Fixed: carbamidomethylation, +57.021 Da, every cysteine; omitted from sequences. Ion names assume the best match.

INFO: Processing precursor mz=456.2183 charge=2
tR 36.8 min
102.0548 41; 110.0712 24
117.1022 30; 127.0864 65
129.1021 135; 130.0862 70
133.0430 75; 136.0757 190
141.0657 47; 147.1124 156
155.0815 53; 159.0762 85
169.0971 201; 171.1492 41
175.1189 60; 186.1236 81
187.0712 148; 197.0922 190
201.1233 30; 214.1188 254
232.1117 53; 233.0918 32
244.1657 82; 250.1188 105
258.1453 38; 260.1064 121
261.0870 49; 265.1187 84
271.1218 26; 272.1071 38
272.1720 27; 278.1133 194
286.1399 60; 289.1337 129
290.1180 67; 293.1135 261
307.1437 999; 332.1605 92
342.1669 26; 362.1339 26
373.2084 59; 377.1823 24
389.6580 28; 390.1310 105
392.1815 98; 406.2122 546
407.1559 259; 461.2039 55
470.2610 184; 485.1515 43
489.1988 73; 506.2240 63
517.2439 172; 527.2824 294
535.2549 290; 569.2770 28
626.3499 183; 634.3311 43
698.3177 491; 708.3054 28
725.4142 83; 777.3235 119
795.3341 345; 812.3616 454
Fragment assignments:
y1 +K	147.1124
y2 +C	307.1437
y3 +V	406.2122
y4 +E	535.2549
y5 +Y	698.3177
y6 +N	812.3616
b2 +VN	214.1188
b3 +Y	377.1823
b4 +E	506.2240
y1-18	129.1021
y1-17	130.0862
y2-18	289.1337
y2-17	290.1180
y4-18	517.2439
y6-17	795.3341
b2-17	197.0922
b4-17	489.1988
a2	186.1236
internal-VC-28	232.1117
internal-NY-28	250.1188
internal-VC	260.1064
internal-YE-28	265.1187
internal-NY	278.1133
internal-YE	293.1135
internal-YEV	392.1815
internal-NYE	407.1559
E immonium	102.0548
C(cam) immonium	133.0430
Y immonium	136.0757
Candidate sequences:
#1 VNYEVCK	firm, 99%
Calculated mass: 910.4219 Da
Share of listed intensity explained: 70%
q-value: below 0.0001
From protein: Cystatin domain-containing protein (g.24087, A0A1B6F5A4)
Residues: 78-84
Measured neutral mass: 910.422 Da
Order not fixed by the main ion series: none

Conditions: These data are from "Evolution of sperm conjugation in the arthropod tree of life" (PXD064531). The sample: organism: Cuerna striata; material: spermatostyles (pooled from several males); extract: SDS-PAGE gel slice, in-gel tryptic digest; fraction: gel slice 4. Proteins were cut into peptides with trypsin. For these measurements the instrument was Orbitrap Fusion Lumos.